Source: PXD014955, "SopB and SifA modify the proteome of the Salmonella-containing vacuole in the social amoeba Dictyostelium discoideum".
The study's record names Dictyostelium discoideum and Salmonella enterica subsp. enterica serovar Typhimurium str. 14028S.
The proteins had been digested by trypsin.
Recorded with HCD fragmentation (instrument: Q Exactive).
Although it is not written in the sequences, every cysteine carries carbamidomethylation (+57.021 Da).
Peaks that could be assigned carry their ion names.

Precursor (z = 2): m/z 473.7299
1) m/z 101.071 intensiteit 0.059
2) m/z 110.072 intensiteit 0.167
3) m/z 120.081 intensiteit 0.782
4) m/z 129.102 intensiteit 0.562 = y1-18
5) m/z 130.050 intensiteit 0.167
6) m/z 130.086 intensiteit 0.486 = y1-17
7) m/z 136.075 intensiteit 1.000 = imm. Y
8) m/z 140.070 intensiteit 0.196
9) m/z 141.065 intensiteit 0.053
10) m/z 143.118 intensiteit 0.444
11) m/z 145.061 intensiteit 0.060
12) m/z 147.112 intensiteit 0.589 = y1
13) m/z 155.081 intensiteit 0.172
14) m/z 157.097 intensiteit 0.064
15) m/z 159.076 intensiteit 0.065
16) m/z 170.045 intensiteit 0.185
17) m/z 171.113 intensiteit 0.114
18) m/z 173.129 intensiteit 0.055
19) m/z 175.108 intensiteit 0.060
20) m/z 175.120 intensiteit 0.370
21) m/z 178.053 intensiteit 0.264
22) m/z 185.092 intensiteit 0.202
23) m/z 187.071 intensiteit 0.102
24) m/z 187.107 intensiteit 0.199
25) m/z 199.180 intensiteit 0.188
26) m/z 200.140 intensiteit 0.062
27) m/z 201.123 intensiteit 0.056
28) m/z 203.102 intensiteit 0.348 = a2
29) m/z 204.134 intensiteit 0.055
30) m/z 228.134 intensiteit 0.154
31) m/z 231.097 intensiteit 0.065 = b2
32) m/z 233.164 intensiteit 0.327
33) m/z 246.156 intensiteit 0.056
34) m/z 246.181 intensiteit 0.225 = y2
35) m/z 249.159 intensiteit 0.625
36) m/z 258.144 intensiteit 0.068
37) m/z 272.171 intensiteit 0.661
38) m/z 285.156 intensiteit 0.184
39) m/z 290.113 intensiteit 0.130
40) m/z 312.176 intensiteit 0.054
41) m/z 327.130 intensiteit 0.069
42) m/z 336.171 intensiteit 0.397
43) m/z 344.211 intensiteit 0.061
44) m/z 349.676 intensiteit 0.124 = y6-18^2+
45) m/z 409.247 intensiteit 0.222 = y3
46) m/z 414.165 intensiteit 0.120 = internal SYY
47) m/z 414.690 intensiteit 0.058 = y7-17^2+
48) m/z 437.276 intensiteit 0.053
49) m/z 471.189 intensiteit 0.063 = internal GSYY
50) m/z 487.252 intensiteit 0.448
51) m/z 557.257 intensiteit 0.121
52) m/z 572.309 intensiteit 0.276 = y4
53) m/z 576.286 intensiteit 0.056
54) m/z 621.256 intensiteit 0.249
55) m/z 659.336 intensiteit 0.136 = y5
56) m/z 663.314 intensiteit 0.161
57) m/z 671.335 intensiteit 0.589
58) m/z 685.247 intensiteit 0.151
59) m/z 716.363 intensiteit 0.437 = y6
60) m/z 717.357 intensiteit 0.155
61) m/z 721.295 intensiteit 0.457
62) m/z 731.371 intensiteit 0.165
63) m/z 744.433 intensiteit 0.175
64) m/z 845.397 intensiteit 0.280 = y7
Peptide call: TEGSYYVK, firm
Mods: none
Chemical formula: C43H63N9O15
Calculated mass: 945.4444 Da
Precursor mass error: +0.9 ppm
Share of listed intensity explained: 34%
Protein match: Protein disulfide-isomerase 1 (pdi1, Q86IA3)
Residues: 307-314
Protein's organism: Dictyostelium discoideum
Observed mass: 945.445 Da
Residues the ladder does not order: none